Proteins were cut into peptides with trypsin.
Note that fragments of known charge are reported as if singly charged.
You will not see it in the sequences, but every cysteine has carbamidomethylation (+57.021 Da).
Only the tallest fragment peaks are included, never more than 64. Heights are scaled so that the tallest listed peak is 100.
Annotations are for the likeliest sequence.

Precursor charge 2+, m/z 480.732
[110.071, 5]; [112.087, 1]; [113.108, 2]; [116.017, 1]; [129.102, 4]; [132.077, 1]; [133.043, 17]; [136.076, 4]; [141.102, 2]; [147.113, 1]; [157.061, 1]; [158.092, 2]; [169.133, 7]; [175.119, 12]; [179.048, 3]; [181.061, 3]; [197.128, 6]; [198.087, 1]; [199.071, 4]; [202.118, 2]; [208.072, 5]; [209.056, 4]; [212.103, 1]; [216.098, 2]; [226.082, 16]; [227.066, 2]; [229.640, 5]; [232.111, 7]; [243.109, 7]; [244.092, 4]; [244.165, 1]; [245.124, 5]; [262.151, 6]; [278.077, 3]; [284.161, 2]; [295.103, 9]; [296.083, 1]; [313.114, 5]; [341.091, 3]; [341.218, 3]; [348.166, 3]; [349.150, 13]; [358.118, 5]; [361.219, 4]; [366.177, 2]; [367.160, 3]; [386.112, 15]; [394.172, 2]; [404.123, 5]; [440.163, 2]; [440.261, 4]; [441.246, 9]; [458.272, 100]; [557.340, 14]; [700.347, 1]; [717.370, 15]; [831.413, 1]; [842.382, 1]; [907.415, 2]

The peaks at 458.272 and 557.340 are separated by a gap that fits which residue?
Delta = 99.068; match: valine (V) (residue mass 99.068).

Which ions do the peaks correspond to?
458.272 → y4
133.043 → imm. C(cam)
226.082 → b2-H2O
717.370 → y6
386.112 → b3-H2O
557.340 → y5
175.119 → y1
441.246 → y4-NH3
169.133 → int VP-CO
262.151 → y2
197.128 → int VP
229.640 → y4++
245.124 → y2-NH3
404.123 → b3
244.092 → b2
440.261 → y4-H2O
361.219 → y3
284.161 → int PVS
158.092 → y1-NH3
227.066 → b2-NH3
216.098 → a2
112.087 → imm. R-NH3
700.347 → y6-NH3
831.413 → y7

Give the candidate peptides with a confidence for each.
ENCVPVSR
Confidence in the match: 99%